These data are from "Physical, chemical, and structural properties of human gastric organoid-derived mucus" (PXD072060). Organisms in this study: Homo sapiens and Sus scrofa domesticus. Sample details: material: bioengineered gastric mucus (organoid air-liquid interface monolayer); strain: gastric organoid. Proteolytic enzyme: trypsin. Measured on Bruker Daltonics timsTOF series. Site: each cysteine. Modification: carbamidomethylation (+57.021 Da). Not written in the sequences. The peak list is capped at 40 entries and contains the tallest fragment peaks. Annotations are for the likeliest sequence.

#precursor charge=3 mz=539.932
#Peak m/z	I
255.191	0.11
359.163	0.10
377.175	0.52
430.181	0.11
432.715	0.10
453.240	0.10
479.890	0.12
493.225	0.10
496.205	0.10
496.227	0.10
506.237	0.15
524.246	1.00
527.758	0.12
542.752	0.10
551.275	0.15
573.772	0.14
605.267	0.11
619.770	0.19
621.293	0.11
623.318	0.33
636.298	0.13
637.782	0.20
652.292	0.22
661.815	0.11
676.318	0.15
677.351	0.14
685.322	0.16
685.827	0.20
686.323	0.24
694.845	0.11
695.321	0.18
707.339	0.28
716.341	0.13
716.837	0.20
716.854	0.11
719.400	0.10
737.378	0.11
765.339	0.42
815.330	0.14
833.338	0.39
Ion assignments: 377.175 y3, 524.246 y4, 623.318 y5, 573.772 y10²⁺, 716.341 y13²⁺, 359.163 y3-H2O, 506.237 y4-H2O, 430.181 y7-H2O²⁺, 707.339 y13-H2O²⁺, 716.837 y13²⁺+i
Proposed peptide: SVLGDVGITEVFSDR and an aluminium ion in place of three protons (+23.958 Da), position not fixed by the fragments
Assignment confidence: 0.40
Also possible: n/a
Observed mass: 1616.774 Da